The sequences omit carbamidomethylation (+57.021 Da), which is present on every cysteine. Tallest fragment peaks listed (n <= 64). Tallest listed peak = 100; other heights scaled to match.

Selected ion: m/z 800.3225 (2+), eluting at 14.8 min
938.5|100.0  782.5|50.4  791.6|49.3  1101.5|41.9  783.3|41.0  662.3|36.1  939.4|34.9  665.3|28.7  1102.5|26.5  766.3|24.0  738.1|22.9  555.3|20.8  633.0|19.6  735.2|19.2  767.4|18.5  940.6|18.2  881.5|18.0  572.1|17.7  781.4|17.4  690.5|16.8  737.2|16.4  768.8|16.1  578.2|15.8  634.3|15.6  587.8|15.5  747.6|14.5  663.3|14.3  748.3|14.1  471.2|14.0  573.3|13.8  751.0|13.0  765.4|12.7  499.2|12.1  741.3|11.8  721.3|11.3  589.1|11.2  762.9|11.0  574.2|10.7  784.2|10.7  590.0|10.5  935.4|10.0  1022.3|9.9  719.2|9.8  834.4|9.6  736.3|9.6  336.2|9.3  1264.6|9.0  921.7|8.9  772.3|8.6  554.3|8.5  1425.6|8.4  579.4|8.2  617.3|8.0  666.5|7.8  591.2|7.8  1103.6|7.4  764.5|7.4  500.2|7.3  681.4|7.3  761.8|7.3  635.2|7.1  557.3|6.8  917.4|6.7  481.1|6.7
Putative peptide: GYDYYGDTSNM(+15.99)AAR
Estimated confidence: secure, 99%
PTMs: oxidation on M11
Molecular formula: C67H94N18O26S
Monoisotopic mass: 1598.6307 Da
Mass error: -0.2 ppm
Backbone bonds with an ion: 9 of 13
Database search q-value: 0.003
Measured neutral mass: 1598.630 Da
Stretches of unproven order: G1-Y2, N10-A13
Fragment annotation:
336.2	b3
471.2	a4
481.1	b4-H2O
499.2	b4
578.2	y5
633.0	y11++
634.3	a5
662.3	b5
663.3	b5 isotope
665.3	y6
666.5	y6 isotope
681.4	y12-H2O++
690.5	y12++
719.2	b6
766.3	y7
791.6	parent-H2O++
834.4	b7
881.5	y8
917.4	b8-H2O
935.4	b8
938.5	y9
939.4	y9 isotope
1022.3	b9
1101.5	y10
1102.5	y10 isotope
1264.6	y11
1425.6	b13

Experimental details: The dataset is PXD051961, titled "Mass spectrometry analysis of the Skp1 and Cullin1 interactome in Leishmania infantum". Sampled organism(s): Leishmania infantum. Promastigote NP-40 lysates (20 mg protein) immunoprecipitated with anti-myc beads, on-bead trypsin digestion, C18 StageTip desalting; EASY-nLC PicoFrit C18 65 min gradient, Orbitrap Velos DDA top20 CID; Proteome Discoverer/Sequest. Sample details: material: promastigote cells; genotype: 3xmyc-mCherry::SKP1 tagged; treatment: anti-myc pull-down, bait SKP1; extract: anti-myc immunoprecipitate, on-bead tryptic digest. The digest was prepared with trypsin. Instrument used: LTQ Orbitrap Velos. Fragmentation used: CID. Expect fragment mass errors of up to 0.5 m/z.